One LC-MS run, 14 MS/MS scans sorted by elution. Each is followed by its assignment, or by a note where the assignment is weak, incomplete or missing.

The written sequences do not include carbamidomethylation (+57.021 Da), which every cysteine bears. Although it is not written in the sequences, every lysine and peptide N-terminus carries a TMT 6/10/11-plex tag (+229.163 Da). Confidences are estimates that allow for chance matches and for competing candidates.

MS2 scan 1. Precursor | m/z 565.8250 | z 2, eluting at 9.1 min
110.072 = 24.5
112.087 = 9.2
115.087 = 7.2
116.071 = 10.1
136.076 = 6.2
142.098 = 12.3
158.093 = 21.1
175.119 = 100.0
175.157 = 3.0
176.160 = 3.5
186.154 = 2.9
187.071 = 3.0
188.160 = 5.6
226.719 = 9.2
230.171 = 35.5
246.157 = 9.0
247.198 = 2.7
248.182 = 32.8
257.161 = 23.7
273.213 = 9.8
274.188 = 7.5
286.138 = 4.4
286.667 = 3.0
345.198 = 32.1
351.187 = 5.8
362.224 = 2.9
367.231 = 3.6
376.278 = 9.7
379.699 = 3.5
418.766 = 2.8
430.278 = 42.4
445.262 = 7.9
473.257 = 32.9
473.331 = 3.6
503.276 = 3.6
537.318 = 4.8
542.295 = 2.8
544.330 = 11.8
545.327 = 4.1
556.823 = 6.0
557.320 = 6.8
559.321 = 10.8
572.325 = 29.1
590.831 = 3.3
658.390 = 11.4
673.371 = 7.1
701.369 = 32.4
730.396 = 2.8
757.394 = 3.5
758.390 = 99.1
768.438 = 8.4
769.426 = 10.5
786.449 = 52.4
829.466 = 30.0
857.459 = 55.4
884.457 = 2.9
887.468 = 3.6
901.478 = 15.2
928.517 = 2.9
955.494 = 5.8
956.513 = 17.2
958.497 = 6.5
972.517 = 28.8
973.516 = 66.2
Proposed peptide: DQVEGVVR
Confidence: 0.95
Could also be: none close
Formula: C45[13C]4H84N13[15N]O16 | Theoretical neutral mass: 1129.6294 Da | Precursor neutral mass: 1129.635 Da
Peak labels: y1+ 175.12, b5+ 758.39, b6+ 857.46, y7+ 786.45, y4+ 430.28, cleaved tag 230.17, b2+ 473.26, b4+ 701.37, b1+ 345.20, a6+ 829.47, b3+ 572.33, y2-NH3+ 257.16, y1-NH3+ 158.09, a3+ 544.33, y6+ 658.39, y5+ 559.32, y7-NH3+ 769.43, R-NH3 immonium 112.09, y7-H2O+ 768.44, a2+ 445.26, y2+ 274.19, a4+ 673.37, p-H2O++ isotope 557.32, p-H2O++ 556.82, int. VEG 286.14, a3+ isotope 545.33, int. EG 187.07, y5-NH3+ 542.30, a5+ 730.40

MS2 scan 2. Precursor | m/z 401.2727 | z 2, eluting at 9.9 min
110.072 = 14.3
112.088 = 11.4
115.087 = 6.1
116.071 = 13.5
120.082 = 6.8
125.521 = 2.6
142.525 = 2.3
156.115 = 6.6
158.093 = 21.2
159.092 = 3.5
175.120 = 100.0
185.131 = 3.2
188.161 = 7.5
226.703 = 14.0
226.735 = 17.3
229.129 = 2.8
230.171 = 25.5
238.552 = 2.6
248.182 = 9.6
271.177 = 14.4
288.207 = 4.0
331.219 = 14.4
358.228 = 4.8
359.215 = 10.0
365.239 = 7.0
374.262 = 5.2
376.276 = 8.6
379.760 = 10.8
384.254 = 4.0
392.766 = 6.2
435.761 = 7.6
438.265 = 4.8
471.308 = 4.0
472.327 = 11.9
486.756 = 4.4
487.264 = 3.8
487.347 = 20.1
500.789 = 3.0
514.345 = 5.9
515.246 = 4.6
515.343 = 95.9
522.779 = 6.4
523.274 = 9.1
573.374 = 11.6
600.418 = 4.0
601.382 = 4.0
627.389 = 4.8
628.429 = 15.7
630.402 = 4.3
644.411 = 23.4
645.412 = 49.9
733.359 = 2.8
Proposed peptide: no reliable match
Precursor neutral mass: 800.531 Da

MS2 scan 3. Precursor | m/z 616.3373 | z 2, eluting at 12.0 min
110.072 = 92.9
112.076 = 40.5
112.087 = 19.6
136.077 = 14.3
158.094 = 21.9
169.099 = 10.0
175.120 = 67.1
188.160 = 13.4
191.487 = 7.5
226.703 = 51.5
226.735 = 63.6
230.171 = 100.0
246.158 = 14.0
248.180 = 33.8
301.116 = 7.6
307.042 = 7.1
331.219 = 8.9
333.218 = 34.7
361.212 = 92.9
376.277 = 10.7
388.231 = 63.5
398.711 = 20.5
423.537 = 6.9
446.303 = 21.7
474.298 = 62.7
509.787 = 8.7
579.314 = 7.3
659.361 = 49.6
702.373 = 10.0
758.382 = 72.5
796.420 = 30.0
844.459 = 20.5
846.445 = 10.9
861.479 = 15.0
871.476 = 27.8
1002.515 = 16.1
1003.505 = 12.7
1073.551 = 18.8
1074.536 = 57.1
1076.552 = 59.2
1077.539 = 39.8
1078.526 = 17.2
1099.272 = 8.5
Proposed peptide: none found
Precursor neutral mass: 1230.660 Da

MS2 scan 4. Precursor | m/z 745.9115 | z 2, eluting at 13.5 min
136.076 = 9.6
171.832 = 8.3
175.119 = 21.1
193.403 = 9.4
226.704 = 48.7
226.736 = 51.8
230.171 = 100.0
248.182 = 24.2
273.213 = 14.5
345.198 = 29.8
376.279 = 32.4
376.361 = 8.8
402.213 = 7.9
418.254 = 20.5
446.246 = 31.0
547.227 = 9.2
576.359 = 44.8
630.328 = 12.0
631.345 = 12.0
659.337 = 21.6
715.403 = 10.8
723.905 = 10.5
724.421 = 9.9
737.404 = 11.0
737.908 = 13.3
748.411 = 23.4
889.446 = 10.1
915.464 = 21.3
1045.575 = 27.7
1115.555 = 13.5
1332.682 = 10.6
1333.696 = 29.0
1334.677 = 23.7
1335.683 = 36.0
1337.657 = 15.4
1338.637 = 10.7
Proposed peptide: DTPSIGDAEK
Confidence: 0.85
Could also be: none close
Formula: C58[13C]8H109N13[15N]2O23 | Theoretical neutral mass: 1489.8030 Da | Precursor neutral mass: 1489.808 Da
Peak labels: cleaved tag 230.17, y3+ 576.36, y1+ 376.28, b2+ 446.25, b1+ 345.20, y8+ 1045.58, y5+ 748.41, b7+ 915.46, a2+ 418.25, b9+ 1115.56, p-NH3++ isotope 737.91, b4+ 630.33, p-NH3++ 737.40

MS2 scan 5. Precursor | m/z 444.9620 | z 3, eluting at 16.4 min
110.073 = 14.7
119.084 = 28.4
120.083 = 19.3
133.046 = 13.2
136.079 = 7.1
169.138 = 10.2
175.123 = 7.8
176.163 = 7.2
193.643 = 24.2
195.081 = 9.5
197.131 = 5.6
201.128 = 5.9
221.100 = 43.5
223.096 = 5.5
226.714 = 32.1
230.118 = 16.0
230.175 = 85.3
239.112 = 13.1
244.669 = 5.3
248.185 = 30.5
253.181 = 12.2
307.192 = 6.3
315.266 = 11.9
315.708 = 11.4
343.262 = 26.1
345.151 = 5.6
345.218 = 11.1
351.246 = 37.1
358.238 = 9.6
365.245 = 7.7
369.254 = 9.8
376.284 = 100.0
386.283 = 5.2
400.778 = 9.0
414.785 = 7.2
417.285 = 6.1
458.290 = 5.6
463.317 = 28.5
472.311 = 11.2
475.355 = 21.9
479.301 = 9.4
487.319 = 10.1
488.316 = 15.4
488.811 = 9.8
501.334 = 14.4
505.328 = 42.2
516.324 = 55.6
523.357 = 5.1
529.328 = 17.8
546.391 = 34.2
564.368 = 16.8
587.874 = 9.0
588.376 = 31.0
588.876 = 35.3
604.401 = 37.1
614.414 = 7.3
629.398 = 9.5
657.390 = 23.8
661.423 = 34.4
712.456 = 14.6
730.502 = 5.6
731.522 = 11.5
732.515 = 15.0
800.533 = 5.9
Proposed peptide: RFPVVEK
Confidence: 0.90
Could also be: none close
Formula: C57[13C]8H107N13[15N]2O14 | Theoretical neutral mass: 1331.8331 Da | Precursor neutral mass: 1331.864 Da
Peak labels: y1+ 376.28, cleaved tag 230.18, b2-NH3+ 516.32, y2+ 505.33, y3+ 604.40, b1++ 193.64, F immonium 120.08, y2-NH3+ 488.32, b4-NH3+ 712.46, b3++ 315.71, y2-H2O+ 487.32, b6++ 479.30, y5++ 400.78, b4++ 365.25, b5++ 414.79, b3-NH3++ 307.19, y5+ 800.53, b1+ 386.28

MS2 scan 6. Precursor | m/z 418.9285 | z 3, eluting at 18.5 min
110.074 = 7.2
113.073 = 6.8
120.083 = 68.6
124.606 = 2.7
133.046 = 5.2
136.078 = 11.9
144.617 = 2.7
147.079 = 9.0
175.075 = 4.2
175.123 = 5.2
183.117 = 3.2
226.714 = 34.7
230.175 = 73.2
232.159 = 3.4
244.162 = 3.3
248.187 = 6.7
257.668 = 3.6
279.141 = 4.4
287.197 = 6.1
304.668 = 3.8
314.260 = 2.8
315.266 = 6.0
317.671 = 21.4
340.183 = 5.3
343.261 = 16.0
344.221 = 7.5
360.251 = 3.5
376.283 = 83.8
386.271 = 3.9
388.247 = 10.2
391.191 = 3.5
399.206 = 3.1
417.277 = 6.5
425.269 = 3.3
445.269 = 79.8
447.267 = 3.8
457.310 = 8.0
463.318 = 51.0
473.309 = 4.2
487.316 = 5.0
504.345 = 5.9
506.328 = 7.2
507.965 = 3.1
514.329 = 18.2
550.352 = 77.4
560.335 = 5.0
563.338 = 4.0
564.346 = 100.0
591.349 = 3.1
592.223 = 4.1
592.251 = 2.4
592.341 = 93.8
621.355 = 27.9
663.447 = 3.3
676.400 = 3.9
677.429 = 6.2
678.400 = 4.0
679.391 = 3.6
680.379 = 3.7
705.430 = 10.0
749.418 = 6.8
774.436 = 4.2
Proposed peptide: GTGFLSSK
Confidence: 0.90
Could also be: none close
Formula: C51[13C]8H97N11[15N]2O16 | Theoretical neutral mass: 1253.7385 Da | Precursor neutral mass: 1253.764 Da
Peak labels: a4+ 564.35, b4+ 592.34, y1+ 376.28, b3+ 445.27, y3+ 550.35, cleaved tag 230.18, F immonium 120.08, y2+ 463.32, b2+ 388.25, b5+ 705.43, int. SS-CO 147.08, a3+ 417.28, a5+ 677.43, b1+ 287.20, int. SS 175.08, a2+ 360.25, y2++ 232.16, y6-H2O++ 425.27, y4+ 663.45

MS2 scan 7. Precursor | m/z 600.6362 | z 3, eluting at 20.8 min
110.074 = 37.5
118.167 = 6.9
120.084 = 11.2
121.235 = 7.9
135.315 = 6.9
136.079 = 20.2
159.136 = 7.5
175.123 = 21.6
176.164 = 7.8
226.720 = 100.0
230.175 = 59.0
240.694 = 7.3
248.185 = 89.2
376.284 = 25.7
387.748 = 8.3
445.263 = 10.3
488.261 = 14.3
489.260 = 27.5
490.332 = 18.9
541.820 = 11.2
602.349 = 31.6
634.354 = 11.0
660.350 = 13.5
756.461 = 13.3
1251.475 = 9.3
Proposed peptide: no reliable match
Precursor neutral mass: 1798.887 Da

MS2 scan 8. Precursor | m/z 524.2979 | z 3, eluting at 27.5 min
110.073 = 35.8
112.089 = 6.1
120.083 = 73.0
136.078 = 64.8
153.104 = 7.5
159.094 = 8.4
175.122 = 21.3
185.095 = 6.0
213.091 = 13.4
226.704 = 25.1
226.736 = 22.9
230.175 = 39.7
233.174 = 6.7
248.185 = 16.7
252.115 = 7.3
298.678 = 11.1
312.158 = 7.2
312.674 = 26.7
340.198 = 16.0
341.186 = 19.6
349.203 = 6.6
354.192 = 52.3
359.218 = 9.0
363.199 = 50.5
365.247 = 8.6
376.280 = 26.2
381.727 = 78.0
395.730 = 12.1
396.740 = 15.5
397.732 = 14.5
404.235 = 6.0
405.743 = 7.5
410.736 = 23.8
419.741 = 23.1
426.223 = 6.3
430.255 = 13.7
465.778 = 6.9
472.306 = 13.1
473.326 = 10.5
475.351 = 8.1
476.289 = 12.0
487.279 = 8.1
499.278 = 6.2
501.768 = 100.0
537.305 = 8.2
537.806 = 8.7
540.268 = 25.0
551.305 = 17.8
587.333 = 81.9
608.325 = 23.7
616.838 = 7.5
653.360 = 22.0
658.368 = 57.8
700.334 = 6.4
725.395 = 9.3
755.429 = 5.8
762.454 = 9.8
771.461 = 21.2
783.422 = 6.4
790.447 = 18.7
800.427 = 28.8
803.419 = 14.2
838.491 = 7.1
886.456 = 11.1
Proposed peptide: ELDAIFLNHNR
Confidence: 0.98
Could also be: none close
Formula: C67[13C]4H112N19[15N]O20 | Theoretical neutral mass: 1569.8466 Da | Precursor neutral mass: 1569.872 Da
Peak labels: b3+ 587.33, F immonium 120.08, b4+ 658.37, cleaved tag 230.18, H immonium 110.07, y6+ 800.43, y4+ 540.27, y5+ 653.36, y1+ 175.12, b5+ 771.46, b2+ 472.31, b1+ 359.22, y6-NH3+ 783.42, y3+ 426.22, R-NH3 immonium 112.09

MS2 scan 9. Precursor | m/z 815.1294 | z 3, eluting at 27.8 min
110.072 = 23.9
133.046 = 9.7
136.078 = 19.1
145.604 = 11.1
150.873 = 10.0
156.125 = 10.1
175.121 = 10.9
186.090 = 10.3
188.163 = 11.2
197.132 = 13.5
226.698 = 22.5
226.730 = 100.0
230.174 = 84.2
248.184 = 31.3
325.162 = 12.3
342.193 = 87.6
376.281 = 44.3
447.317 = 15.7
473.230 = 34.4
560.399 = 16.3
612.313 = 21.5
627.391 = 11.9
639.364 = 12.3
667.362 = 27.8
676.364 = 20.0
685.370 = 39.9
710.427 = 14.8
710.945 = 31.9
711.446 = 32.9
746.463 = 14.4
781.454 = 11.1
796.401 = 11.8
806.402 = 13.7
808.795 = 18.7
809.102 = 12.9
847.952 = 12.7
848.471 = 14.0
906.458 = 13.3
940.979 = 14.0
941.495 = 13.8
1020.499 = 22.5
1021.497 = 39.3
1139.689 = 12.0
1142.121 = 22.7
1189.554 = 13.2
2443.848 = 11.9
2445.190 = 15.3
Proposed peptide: no peptide assigned
Precursor neutral mass: 2442.366 Da

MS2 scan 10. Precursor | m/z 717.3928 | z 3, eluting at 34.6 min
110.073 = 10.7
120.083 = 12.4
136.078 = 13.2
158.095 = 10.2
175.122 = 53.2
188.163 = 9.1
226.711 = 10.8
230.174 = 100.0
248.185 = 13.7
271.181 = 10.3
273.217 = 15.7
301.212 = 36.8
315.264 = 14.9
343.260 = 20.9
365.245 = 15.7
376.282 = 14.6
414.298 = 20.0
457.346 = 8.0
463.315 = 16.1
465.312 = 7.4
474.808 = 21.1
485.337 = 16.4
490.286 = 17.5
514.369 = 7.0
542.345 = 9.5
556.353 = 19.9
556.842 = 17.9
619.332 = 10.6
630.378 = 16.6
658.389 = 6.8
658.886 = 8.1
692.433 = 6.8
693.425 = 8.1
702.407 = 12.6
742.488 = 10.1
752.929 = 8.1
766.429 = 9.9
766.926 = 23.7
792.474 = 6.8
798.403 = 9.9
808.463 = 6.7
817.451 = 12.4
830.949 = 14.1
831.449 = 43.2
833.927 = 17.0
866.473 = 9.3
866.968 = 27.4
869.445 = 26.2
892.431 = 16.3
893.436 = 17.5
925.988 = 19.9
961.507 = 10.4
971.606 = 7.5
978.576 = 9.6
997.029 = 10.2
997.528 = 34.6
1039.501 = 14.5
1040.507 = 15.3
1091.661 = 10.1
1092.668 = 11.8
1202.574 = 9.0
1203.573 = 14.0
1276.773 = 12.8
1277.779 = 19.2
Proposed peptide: LFEVWRTNQQEAMLR
Confidence: 0.90
Could also be: none close
Formula: C93[13C]4H153N26[15N]O26S | Theoretical neutral mass: 2149.1305 Da | Precursor neutral mass: 2149.157 Da
Peak labels: cleaved tag 230.17, y1+ 175.12, b1+ 343.26, y4+ 490.29, a1+ 315.26, b11++ 830.95, F immonium 120.08, y5+ 619.33, y2-NH3+ 271.18, y1-NH3+ 158.10, b10++ 766.43, b12++ 866.47

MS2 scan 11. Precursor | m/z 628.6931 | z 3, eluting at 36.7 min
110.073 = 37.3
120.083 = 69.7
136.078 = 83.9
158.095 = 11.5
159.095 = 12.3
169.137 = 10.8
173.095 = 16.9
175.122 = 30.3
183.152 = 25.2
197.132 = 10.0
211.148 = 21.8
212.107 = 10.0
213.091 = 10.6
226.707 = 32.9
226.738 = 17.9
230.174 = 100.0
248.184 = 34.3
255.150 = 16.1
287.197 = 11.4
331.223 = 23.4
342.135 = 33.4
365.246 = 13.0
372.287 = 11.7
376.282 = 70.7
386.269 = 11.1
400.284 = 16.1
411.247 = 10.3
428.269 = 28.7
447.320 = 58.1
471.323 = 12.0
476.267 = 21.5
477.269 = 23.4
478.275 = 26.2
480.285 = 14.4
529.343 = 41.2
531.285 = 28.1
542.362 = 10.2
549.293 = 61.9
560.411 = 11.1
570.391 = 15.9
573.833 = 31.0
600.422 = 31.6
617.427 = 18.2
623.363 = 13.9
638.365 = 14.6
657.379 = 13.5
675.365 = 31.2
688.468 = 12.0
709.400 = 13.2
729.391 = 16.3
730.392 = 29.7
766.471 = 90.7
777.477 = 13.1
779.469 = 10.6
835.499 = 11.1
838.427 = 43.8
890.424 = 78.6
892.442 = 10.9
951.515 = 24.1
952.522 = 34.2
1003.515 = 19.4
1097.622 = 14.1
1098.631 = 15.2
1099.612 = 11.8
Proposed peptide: no peptide assigned
Precursor neutral mass: 1883.057 Da

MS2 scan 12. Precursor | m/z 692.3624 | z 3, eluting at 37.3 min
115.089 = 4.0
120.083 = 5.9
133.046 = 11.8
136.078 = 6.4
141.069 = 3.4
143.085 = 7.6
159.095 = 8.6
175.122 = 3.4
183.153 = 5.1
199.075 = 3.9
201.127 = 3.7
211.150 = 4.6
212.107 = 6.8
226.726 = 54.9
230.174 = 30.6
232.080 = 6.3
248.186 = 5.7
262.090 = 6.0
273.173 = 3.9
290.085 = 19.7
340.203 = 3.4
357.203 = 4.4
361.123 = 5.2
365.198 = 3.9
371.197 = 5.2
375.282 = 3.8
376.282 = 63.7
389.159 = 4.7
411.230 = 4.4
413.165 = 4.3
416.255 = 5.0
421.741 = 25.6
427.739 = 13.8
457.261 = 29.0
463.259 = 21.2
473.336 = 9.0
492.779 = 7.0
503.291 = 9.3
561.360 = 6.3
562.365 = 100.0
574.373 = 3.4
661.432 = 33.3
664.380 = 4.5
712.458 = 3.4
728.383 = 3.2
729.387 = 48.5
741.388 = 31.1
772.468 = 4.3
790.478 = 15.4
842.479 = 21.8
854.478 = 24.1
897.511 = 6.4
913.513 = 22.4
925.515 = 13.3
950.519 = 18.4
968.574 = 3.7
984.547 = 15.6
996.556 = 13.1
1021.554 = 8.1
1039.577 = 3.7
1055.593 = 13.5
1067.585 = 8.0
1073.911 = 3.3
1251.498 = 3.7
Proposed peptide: none found
Precursor neutral mass: 2074.065 Da

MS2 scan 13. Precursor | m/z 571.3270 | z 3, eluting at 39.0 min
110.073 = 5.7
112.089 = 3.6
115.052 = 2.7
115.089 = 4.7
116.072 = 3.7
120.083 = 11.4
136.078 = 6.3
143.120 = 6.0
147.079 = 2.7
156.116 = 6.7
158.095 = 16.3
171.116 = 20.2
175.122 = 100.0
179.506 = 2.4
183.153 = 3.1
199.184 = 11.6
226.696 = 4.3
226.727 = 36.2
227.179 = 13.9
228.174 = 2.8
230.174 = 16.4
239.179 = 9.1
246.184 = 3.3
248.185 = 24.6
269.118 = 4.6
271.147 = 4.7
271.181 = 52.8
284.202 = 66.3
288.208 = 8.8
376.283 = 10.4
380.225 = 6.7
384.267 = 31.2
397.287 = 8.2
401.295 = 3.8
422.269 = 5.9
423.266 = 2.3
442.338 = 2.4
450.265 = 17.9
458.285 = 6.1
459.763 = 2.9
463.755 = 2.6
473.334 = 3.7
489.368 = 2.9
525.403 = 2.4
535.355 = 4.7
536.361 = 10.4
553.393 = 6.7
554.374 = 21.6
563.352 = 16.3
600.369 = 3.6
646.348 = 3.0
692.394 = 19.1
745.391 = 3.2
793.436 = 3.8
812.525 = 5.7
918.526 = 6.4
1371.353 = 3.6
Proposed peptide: unidentified
Precursor neutral mass: 1710.959 Da

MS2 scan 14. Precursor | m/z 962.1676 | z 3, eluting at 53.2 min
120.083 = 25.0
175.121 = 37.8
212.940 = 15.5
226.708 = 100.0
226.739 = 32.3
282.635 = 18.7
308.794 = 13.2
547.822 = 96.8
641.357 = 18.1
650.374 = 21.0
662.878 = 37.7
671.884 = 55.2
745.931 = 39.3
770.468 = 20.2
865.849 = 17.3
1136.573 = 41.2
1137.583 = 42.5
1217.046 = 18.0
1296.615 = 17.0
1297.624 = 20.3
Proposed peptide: no peptide assigned
Precursor neutral mass: 2883.481 Da

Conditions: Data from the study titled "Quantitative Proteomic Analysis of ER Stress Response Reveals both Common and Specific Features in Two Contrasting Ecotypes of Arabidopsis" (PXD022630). Sample: Arabidopsis thaliana. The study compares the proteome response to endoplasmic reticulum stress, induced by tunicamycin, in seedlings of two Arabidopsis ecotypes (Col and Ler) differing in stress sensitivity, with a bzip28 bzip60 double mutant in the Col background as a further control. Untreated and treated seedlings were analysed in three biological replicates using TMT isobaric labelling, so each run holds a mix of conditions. The sample: material: whole seedlings. Protease: trypsin. The instrument was Q Exactive, and the fragmentation method was HCD.